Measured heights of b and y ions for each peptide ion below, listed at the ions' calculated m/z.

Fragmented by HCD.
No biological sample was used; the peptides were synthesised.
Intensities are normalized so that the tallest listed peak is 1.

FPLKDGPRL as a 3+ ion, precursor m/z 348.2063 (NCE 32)
- (132.102, 0.030) y1+
- (193.132, 0.030) y3++
- (245.128, 0.020) b2+
- (288.203, 0.040) y2+
- (343.203, 0.140) y6++
- (385.256, 0.090) y3+
- (399.745, 0.070) y7++
- (442.277, 1.000) y4+
- (448.272, 0.070) y8++
- (557.304, 0.470) y5+
- (685.399, 0.620) y6+
- (798.483, 0.300) y7+

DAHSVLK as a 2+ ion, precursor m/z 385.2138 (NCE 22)
- (147.113, 0.400) y1+
- (187.071, 0.100) b2+
- (260.197, 0.100) y2+
- (292.182, 1.000) y5++
- (324.130, 0.190) b3+
- (327.700, 0.450) y6++
- (359.265, 0.030) y3+
- (411.162, 0.100) b4+
- (446.297, 0.330) y4+
- (510.231, 0.280) b5+
- (583.356, 0.300) y5+
- (623.315, 0.320) b6+
- (654.393, 0.010) y6+

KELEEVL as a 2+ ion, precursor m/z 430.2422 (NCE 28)
- (132.102, 1.000) y1+
- (231.170, 0.150) y2+
- (258.145, 0.050) b2+
- (315.161, 0.030) b5++
- (371.229, 0.070) b3+
- (500.271, 0.130) b4+
- (629.314, 0.920) b5+
- (728.383, 0.870) b6+

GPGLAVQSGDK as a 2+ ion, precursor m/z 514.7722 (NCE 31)
- (147.113, 0.050) y1+
- (155.081, 0.210) b2+
- (212.103, 0.390) b3+
- (262.140, 0.020) y2+
- (319.161, 0.060) y3+
- (325.187, 0.120) b4+
- (396.224, 0.070) b5+
- (406.193, 0.210) y4+
- (486.261, 0.170) y10++
- (495.293, 0.030) b6+
- (534.252, 0.170) y5+
- (633.320, 0.370) y6+
- (704.357, 1.000) y7+
- (817.441, 0.160) y8+
- (874.463, 0.540) y9+

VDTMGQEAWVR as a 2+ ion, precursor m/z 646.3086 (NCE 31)
- (175.119, 0.250) y1+
- (215.103, 0.290) b2+
- (274.187, 0.090) y2+
- (316.150, 0.320) b3+
- (460.267, 0.130) y3+
- (488.737, 0.030) y8++
- (531.304, 0.210) y4+
- (660.346, 0.230) y5+
- (788.405, 0.190) y6+
- (845.426, 1.000) y7+
- (976.467, 0.250) y8+
- (1077.515, 0.260) y9+
- (1192.542, 0.130) y10+

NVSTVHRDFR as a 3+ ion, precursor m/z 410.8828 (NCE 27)
- (175.119, 0.030) y1+
- (214.119, 0.070) b2+
- (297.161, 0.020) y4++
- (322.187, 0.560) y2+
- (365.691, 0.060) y5++
- (415.225, 0.040) y6++
- (465.749, 0.150) y7++
- (501.267, 0.040) b5+
- (509.265, 1.000) y8++
- (528.765, 0.010) b9++
- (558.799, 0.120) y9++

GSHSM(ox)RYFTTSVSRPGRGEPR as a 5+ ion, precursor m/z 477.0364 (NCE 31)
- (145.061, 0.116) b2+
- (175.119, 0.246) y1+
- (256.809, 0.014) y7+++
- (272.172, 1.000) y2+
- (282.120, 0.174) b3+
- (308.842, 0.014) y8+++
- (336.648, 0.043) b6++
- (369.152, 0.058) b4+
- (370.876, 0.014) y10+++
- (384.709, 0.188) y7++
- (399.886, 0.043) y11+++
- (418.179, 0.029) b7++
- (433.569, 0.232) y12+++
- (458.236, 0.087) y4+
- (467.252, 0.580) y13+++
- (491.714, 0.058) b8++
- (506.276, 0.058) y9++
- (516.274, 0.275) y14+++
- (570.629, 0.188) y15+++
- (599.326, 0.058) y11++
- (649.850, 0.043) y12++

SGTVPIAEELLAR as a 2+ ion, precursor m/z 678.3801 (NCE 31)
- (175.119, 0.030) y1+
- (246.108, 0.270) b3+
- (246.156, 0.020) y2+
- (345.177, 0.050) b4+
- (359.240, 0.010) y3+
- (472.324, 0.030) y4+
- (506.295, 0.360) y9++
- (555.830, 0.030) y10++
- (601.367, 0.030) y5+
- (730.409, 0.060) y6+
- (801.446, 0.200) y7+
- (914.531, 0.070) y8+
- (1011.583, 1.000) y9+
- (1110.652, 0.020) y10+

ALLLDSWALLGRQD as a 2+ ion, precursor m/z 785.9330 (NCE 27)
- (185.128, 0.440) b2+
- (262.103, 0.080) y2+
- (298.213, 0.740) b3+
- (411.297, 0.120) b4+
- (418.204, 0.150) y3+
- (475.226, 1.000) y4+
- (526.324, 0.110) b5+
- (588.310, 0.530) y5+
- (613.356, 0.100) b6+
- (637.330, 0.040) y11++
- (655.385, 0.030) b12++
- (693.872, 0.080) y12++
- (701.394, 0.490) y6+
- (719.414, 0.020) b13++
- (772.431, 0.700) y7+
- (799.435, 0.090) b7+
- (870.472, 0.130) b8+
- (958.510, 0.340) y8+
- (983.556, 0.100) b9+
- (1045.542, 0.350) y9+
- (1096.640, 0.040) b10+
- (1153.662, 0.010) b11+
- (1160.569, 0.570) y10+
- (1273.654, 0.300) y11+
- (1309.763, 0.080) b12+
- (1386.738, 0.090) y12+

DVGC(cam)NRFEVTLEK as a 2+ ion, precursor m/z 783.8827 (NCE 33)
- (147.113, 0.939) y1+
- (215.103, 0.263) b2+
- (272.124, 0.030) b3+
- (276.155, 0.778) y2+
- (389.239, 0.475) y3+
- (489.709, 0.263) b8++
- (490.287, 0.434) y4+
- (539.243, 0.182) b9++
- (589.356, 0.172) y5+
- (589.767, 0.283) b10++
- (646.309, 0.030) b11++
- (648.324, 0.030) y10++
- (676.835, 0.263) y11++
- (702.299, 0.151) b6+
- (718.398, 0.071) y6+
- (726.369, 0.626) y12++
- (849.367, 0.121) b7+
- (865.467, 0.030) y7+
- (978.410, 1.000) b8+
- (1077.478, 0.687) b9+
- (1178.526, 0.858) b10+
- (1291.610, 0.576) b11+
- (1352.663, 0.141) y11+
- (1420.653, 0.565) b12+

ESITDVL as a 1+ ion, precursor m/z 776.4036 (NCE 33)
- (217.082, 1.000) b2+
- (231.170, 0.400) y2+
- (330.166, 0.670) b3+
- (431.214, 0.235) b4+
- (447.245, 0.082) y4+
- (546.241, 0.506) b5+
- (645.309, 0.141) b6+

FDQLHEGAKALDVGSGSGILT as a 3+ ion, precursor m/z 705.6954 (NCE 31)
- (120.066, 0.520) y1+
- (233.150, 0.830) y2+
- (263.103, 0.070) b2+
- (391.161, 0.230) b3+
- (504.245, 0.070) b4+
- (513.754, 0.020) b9++
- (549.272, 0.090) b10++
- (605.814, 0.090) b11++
- (641.304, 0.160) b5+
- (663.328, 0.180) b12++
- (691.362, 0.020) y8+
- (712.862, 0.190) b13++
- (741.373, 0.130) b14++
- (770.347, 0.170) b6+
- (784.889, 0.140) b15++
- (813.400, 0.110) b16++
- (827.368, 0.090) b7+
- (856.916, 0.120) b17++
- (885.426, 1.000) b18++
- (898.405, 0.200) b8+
- (941.968, 0.400) b19++
- (998.510, 0.050) b20++
- (1026.500, 0.060) b9+
- (1097.537, 0.040) b10+
- (1210.621, 0.060) b11+
- (1325.648, 0.090) b12+
- (1424.717, 0.040) b13+